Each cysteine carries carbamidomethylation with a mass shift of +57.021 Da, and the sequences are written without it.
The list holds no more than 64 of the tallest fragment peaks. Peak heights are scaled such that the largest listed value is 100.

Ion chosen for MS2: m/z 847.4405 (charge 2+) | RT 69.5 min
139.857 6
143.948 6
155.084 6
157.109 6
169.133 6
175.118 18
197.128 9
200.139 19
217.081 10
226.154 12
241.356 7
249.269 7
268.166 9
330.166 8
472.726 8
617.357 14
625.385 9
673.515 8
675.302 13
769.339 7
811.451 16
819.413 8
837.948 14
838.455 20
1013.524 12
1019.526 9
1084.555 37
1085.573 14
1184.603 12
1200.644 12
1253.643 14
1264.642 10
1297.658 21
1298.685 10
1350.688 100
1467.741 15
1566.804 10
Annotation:
  175.118 y1 +R
  617.357 y5
  819.413 y7 +SD
  1019.526 y9 +SI
  1253.643 y11 +SF
  1350.688 y12 +P
  330.166 internal-VET
Call: GSAKPSFSISDVETIR, fairly confident
Mods: none; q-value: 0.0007; From protein: 1-phosphatidylinositol 4,5-bisphosphate phosphodiesterase delta-4 (PLCD4, Q9BRC7); Organism: Homo sapiens; Observed mass: 1692.866 Da

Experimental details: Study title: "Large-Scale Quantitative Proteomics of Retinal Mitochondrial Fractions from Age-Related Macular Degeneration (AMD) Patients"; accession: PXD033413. Derived from Homo sapiens. Conditions of this sample: material: retinal pigment epithelium, organelle-enriched fraction; clinical group: early AMD (Minnesota Grading System stage 2). Digest: trypsin. Instrument for these spectra: Orbitrap Fusion Lumos.